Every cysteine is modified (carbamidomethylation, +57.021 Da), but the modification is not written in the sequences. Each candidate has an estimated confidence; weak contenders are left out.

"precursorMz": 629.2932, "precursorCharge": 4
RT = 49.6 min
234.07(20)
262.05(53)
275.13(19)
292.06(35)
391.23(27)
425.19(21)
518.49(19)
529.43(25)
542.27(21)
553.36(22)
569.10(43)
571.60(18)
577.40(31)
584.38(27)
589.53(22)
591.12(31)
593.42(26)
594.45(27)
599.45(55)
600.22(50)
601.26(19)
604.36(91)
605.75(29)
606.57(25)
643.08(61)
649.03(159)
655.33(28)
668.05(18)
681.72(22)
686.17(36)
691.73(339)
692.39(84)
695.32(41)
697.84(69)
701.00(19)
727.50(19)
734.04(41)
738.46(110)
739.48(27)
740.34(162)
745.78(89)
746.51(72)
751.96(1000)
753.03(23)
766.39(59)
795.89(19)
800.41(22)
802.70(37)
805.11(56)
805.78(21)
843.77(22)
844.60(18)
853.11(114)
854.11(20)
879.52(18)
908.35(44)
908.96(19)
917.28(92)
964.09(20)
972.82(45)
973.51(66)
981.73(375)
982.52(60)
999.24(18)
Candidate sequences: {"TCYQEQTQSHVSWLCSKPFK": "99%"}
Chemical formula: C110H164N30O34S2
Calculated mass: 2513.1468 Da
Precursor mass error: -1.2 ppm
Interpreted peaks: 262.05 (b2); 391.23 (y3); 425.19 (b3); 553.36 (b4); 649.03 (y16-H2O+++ or y16-NH3+++); 691.73 (y17-H2O+++ or y17-NH3+++); 738.46 (y12++); 745.78 (y18-H2O+++); 751.96 (y18+++); 766.39 (y6); 853.11 (y14++); 917.28 (y15++); 981.73 (y16++)

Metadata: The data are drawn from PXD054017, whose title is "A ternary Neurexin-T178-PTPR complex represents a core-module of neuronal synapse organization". The study covers Mus musculus and Rattus norvegicus. Conditions of this sample: material: brain membrane fraction; treatment: affinity purification with anti-CBLN4; method: Orbitrap Elite, CID top10. The proteins were cleaved with trypsin. Fragmentation method: CID. Fragments were measured at unit resolution, so match them within 0.5 m/z.